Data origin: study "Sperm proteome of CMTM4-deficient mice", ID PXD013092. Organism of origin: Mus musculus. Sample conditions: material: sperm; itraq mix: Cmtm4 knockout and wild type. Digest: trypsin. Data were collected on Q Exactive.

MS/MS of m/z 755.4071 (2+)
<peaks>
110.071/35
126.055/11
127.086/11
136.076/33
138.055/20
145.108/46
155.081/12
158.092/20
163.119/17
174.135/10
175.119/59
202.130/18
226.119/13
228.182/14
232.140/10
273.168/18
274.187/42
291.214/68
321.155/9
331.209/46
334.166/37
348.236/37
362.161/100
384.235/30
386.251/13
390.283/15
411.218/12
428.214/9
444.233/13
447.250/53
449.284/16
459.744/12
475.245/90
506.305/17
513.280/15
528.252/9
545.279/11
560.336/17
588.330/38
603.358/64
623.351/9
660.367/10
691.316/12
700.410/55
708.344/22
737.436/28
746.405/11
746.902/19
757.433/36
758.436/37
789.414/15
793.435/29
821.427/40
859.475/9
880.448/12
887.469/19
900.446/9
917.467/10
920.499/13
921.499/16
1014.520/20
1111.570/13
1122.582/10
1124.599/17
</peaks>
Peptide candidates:
- [iTRAQ4plex]-SRLEQEIATYR (99%)
Modified residues: an iTRAQ 4-plex tag on the N-terminus | Molecular formula: C62[13C]3H108N19[15N]O21 | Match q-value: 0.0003 | Source protein: Keratin, type I cytoskeletal 19 (Krt19, P19001) | Taxon: Mus musculus | Observed mass: 1508.800 Da
Interpreted peaks:
<peaks>
110.071/35 <unknown>
126.055/11 <unknown>
127.086/11 <unknown>
136.076/33 <imm Y>
138.055/20 <unknown>
145.108/46 <intact tag>
155.081/12 <unknown>
158.092/20 <y1-NH3>
163.119/17 <unknown>
174.135/10 <unknown>
175.119/59 <y1>
202.130/18 <unknown>
226.119/13 <unknown>
228.182/14 <unknown>
232.140/10 <b1>
273.168/18 <unknown>
274.187/42 <unknown>
291.214/68 <unknown>
321.155/9 <y2-NH3>
331.209/46 <unknown>
334.166/37 <unknown>
348.236/37 <unknown>
362.161/100 <unknown>
384.235/30 <unknown>
386.251/13 <unknown>
390.283/15 <unknown>
411.218/12 <unknown>
428.214/9 <unknown>
444.233/13 <b6²⁺>
447.250/53 <unknown>
449.284/16 <unknown>
459.744/12 <unknown>
475.245/90 <unknown>
506.305/17 <unknown>
513.280/15 <unknown>
528.252/9 <unknown>
545.279/11 <unknown>
560.336/17 <unknown>
588.330/38 <unknown>
603.358/64 <unknown>
623.351/9 <y5>
660.367/10 <unknown>
691.316/12 <unknown>
700.410/55 <unknown>
708.344/22 <unknown>
737.436/28 <unknown>
746.405/11 <p-H2O²⁺>
746.902/19 <p-NH3²⁺>
757.433/36 <unknown>
758.436/37 <b5>
789.414/15 <unknown>
793.435/29 <unknown>
821.427/40 <unknown>
859.475/9 <a6>
880.448/12 <y7>
887.469/19 <b6>
900.446/9 <unknown>
917.467/10 <unknown>
920.499/13 <unknown>
921.499/16 <unknown>
1014.520/20 <unknown>
1111.570/13 <unknown>
1122.582/10 <y9>
1124.599/17 <unknown>
</peaks>